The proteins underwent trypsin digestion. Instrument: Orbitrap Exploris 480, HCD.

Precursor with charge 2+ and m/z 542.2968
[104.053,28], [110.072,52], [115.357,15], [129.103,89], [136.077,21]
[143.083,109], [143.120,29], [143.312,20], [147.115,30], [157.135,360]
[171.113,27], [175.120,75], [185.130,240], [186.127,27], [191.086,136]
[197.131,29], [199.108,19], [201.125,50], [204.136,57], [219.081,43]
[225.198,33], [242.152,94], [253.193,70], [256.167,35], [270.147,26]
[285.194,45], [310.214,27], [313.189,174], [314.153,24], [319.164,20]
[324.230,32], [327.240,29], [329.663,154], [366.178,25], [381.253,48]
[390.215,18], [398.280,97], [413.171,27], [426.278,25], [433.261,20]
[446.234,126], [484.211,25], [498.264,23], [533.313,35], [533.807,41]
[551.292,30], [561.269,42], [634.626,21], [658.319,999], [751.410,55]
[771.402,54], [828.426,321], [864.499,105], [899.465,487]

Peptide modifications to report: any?
No modification to report.

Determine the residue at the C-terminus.
Arginine (R).

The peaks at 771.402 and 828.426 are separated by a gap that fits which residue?
Observed 57.024, residue mass 57.021, matched to glycine (G).

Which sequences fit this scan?
ALAGLPDEAAR (very strong)

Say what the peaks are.
175.120: y1; 446.234: y4; 561.269: y5; 658.319: y6; 329.663: y6++; 771.402: y7; 828.426: y8; 899.465: y9; 185.130: b2; 256.167: b3; 313.189: b4; 426.278: b5; 498.264: y10-NH3++; 157.135: a2; 285.194: a4; 398.280: a5; 143.083: int. AA; 143.120: int. GL-CO; 171.113: int. GL; 242.152: int. LAG; 413.171: int. PDEA; 484.211: int. PDEAA

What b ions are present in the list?
b2, b3, b4 and b5.

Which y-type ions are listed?
y1, y4, y5, y6, y7, y8 and y9.

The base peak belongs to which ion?
The m/z 658.319 peak is y6, meaning the last 6 residues (PDEAAR), charge 1+.